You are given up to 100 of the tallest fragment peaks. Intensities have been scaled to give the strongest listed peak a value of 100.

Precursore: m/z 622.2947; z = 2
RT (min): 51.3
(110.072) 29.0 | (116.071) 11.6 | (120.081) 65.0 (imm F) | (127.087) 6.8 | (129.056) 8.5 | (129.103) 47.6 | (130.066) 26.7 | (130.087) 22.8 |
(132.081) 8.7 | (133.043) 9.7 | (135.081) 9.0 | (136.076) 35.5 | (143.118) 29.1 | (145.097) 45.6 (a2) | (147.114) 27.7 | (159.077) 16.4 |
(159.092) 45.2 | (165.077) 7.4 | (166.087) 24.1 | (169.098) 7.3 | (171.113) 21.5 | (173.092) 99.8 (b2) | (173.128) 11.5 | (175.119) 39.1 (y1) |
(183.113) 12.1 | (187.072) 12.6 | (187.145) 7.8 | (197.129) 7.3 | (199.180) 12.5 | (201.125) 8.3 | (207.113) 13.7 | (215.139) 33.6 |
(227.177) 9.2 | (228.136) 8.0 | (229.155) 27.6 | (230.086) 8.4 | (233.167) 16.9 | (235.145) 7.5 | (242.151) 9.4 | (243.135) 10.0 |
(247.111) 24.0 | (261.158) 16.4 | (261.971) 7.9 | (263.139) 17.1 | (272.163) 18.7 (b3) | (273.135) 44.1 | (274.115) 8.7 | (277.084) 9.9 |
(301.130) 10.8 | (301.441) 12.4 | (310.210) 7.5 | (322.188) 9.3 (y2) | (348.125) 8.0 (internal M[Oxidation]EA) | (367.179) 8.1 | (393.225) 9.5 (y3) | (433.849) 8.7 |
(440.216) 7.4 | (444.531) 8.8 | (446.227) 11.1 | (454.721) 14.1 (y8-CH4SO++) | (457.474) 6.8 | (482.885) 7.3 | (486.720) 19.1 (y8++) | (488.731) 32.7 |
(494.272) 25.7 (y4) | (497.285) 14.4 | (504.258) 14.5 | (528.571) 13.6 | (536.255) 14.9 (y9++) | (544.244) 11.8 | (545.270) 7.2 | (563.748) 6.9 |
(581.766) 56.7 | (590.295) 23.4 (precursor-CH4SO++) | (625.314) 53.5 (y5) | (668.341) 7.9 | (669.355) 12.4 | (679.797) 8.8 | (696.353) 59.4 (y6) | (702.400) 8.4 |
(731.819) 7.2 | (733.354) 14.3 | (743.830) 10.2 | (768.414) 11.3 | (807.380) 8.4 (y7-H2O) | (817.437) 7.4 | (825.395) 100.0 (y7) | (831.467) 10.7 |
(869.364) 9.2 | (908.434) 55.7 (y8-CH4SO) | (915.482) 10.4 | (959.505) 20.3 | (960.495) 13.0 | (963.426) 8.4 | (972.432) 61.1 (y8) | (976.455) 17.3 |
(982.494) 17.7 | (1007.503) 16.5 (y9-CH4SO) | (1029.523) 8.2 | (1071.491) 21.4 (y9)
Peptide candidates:
1. TAVM[Oxidation]EAMTAFR 0.99
PTMs: oxidation on M4; Chemical formula: C52H86N14O17S2; Monoisotopic mass: 1242.5737 Da; Bond coverage: 9 of 10; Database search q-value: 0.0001; From protein: Delta-aminolevulinic acid dehydratase (alad, Q568L9); Protein positions: 300-310; Taxon: Danio rerio; Order taken from the database: T1-A2

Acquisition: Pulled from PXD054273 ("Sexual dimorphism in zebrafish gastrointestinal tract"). Material from Danio rerio was analysed. Proteolytic enzyme: trypsin. MS instrument: Q Exactive HF | fragmentation: HCD.